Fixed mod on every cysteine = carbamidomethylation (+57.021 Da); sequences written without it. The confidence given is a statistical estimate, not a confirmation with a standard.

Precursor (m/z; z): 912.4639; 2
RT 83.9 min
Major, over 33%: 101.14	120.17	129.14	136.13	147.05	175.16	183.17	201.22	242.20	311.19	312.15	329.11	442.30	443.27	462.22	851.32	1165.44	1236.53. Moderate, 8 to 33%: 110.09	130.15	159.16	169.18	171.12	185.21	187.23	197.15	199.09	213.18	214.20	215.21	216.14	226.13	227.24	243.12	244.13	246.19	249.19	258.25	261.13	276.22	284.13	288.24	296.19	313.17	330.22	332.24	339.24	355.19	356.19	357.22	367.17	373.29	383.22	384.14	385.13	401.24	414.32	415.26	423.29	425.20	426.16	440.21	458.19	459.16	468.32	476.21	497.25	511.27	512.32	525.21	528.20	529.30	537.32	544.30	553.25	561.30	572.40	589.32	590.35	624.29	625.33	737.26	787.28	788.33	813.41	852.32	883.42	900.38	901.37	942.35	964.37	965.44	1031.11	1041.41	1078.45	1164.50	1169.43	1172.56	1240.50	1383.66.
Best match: LSQLFASLLNM[+15.9949]QGEEK - 0.99
PTMs: oxidation on M11; Chemical formula: C79H130N20O27S; Monoisotopic mass: 1822.9135 Da; Intensity explained: 27%; Bonds covered: 12 of 15; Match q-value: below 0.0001
Interpreted peaks: 329.11 = b(3) | 311.19 = b(3)-H2O | 147.05 = y(1) | 442.30 = b(4) | 462.22 = y(4) | 129.14 = y(1)-H2O | 851.32 = y(7) | 120.17 = immonium F | 201.22 = b(2) | 183.17 = b(2)-H2O | 964.37 = y(8) | 1164.50 = y(10) | 590.35 = y(5) | 425.20 = b(4)-NH3 | 414.32 = a(4) | 561.30 = a(5) | 852.32 = y(7) 13C | 737.26 = y(6) | 276.22 = y(2) | 589.32 = b(5)

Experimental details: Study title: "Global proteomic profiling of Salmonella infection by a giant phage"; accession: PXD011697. This sample is of Salmonella phage SPN3US origin. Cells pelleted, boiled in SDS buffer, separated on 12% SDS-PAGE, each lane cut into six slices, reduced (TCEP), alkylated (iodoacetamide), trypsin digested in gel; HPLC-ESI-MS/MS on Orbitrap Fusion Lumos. The sample: material: cells; medium: M9CA medium with glucose. Enzymatic digestion was performed using trypsin. The mass spectrometer used for acquisition was Orbitrap Fusion Lumos. MS2 resolution: low (0.5 m/z tolerance).